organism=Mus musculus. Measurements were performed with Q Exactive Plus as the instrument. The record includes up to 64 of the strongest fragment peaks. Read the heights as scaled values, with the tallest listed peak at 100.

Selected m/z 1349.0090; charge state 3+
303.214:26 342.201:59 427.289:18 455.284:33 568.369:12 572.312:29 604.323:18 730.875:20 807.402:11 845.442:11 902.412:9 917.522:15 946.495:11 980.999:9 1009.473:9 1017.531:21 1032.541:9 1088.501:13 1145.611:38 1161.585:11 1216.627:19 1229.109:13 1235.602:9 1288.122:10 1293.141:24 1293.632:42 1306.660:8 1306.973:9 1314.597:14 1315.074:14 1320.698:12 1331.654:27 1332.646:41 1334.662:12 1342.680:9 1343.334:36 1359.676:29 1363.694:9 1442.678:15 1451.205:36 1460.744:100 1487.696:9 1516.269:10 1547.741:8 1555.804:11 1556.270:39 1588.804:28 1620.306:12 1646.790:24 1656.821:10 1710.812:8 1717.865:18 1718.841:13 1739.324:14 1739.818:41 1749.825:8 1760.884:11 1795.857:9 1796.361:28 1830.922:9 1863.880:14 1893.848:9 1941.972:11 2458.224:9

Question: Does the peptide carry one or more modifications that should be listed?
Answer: Yes, this peptide carries carbamidomethylation on C9.

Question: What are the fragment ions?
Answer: 303.214 (y2 +RK); 572.312 (y5 +GPD); 845.442 (y8 +SSV); 946.495 (y9 +T); 1017.531 (y10 +A); 1216.627 (y12 +AQ); 1363.694 (y13 +F); 1460.744 (y14 +P); 730.875 (y14++); 1588.804 (y15 +Q); 1717.865 (y16 +E); 1830.922 (y17 +L); 1710.812 (y31++); 1739.324 (y32++ +G); 1795.857 (y33++ +L); 342.201 (b3 +ILD); 455.284 (b4 +I); 568.369 (b5 +L); 1359.676 (b12); 1555.804 (b14 +PV); 1941.972 (b17 +KEE); 1229.109 (b22++); 1293.141 (b23++ +Q); 1334.662 (y25-H2O++); 1442.678 (y27-H2O++); 1332.646 (b24-H2O++); 427.289 (a4); 1343.334 (prec-NH3+++); 1293.632 (b23++ isotope); 1718.841 (y16 isotope); 1739.818 (y32++ isotope); 1796.361 (y33++ isotope)

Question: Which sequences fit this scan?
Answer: ILDILGETC[Carbamidomethyl]KSEPVKEEGSELEQPFAQATSSVGPDRK [very high]

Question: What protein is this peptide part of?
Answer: Scaffold attachment factor B1 (Safb, D3YXK2), residues 217 to 253 (not unique: other genes encoding it, 1).

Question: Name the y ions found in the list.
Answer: y2, y5, y8, y9, y10, y12, y13, y14, y15, y16, y17, y31, y32 and y33.

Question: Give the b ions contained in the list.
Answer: b3, b4, b5, b12, b14, b17, b22 and b23.

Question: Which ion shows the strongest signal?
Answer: The peak at m/z 1460.744 belongs to y14, i.e. the last 14 residues (PFAQATSSVGPDRK), charge 1+.